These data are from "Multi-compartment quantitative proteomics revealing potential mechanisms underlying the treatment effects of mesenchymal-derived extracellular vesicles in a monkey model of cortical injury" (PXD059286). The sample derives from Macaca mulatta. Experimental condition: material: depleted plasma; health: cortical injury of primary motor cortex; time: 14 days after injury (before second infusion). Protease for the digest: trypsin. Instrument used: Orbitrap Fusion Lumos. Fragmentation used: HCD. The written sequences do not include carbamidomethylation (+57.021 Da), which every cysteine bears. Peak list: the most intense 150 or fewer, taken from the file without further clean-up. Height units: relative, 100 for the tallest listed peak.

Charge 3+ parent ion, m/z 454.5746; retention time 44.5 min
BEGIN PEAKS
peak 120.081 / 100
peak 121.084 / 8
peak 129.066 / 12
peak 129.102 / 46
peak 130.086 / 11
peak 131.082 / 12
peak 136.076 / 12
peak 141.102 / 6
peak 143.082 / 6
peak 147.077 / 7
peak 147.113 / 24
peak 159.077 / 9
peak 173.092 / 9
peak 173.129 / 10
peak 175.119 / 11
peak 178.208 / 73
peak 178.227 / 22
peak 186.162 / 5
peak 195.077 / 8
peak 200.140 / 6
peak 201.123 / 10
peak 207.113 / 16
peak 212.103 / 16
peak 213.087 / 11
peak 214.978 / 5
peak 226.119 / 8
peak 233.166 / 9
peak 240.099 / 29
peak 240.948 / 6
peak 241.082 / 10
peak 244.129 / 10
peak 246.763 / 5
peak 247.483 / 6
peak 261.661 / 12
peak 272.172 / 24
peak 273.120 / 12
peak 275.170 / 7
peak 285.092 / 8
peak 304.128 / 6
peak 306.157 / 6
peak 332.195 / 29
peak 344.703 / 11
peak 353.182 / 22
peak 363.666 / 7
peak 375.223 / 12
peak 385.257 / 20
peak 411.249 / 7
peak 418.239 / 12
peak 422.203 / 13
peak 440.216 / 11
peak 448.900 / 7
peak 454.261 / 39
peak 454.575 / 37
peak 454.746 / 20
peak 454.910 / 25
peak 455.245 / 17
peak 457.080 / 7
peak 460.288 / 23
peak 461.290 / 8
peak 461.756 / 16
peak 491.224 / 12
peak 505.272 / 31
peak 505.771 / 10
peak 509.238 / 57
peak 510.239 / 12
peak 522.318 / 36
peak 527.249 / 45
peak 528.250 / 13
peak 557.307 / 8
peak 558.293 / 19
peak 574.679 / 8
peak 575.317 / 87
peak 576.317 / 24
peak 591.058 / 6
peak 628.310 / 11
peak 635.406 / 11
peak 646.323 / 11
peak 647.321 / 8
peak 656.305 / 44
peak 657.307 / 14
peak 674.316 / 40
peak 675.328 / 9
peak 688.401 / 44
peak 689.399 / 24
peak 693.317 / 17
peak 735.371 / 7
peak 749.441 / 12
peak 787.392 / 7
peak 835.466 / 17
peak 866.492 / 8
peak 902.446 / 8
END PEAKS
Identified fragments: 147.113 = y1, 275.170 = y2, 332.195 = y3, 460.288 = y4, 575.317 = y5, 688.401 = y6, 344.703 = y6(2+), 835.466 = y7, 418.239 = y7(2+), 461.756 = y8(2+), 440.216 = b4, 527.249 = b5, 674.316 = b6, 787.392 = b7, 129.102 = y1-18, 130.086 = y1-17, 557.307 = y5-18, 558.293 = y5-17, 240.099 = b2-18, 241.082 = b2-17, 353.182 = b3-18, 422.203 = b4-18, 509.238 = b5-18, 656.305 = b6-18, 646.323 = a6, 448.900 = precursor-17(3+), 454.575 = precursor(3+), 244.129 = internal DK, 304.128 = internal S[Dehydrated]SF, 120.081 = F immonium, 121.084 = F immonium isotope, 454.910 = precursor(3+) isotope, 455.245 = precursor(3+) 2nd isotope, 461.290 = y4 isotope, 510.239 = b5-18 isotope, 528.250 = b5 isotope, 576.317 = y5 isotope, 647.321 = a6 isotope, 657.307 = b6-18 isotope, 689.399 = y6 isotope
Rank 1: QELS[Dehydrated]SFIDKGQK
Conf.: weak
Next best: QE[Dehydrated]LSSFIDKGQK (weak)
The doubt is over which residue is modified.
Neutral mass: 1360.702 Da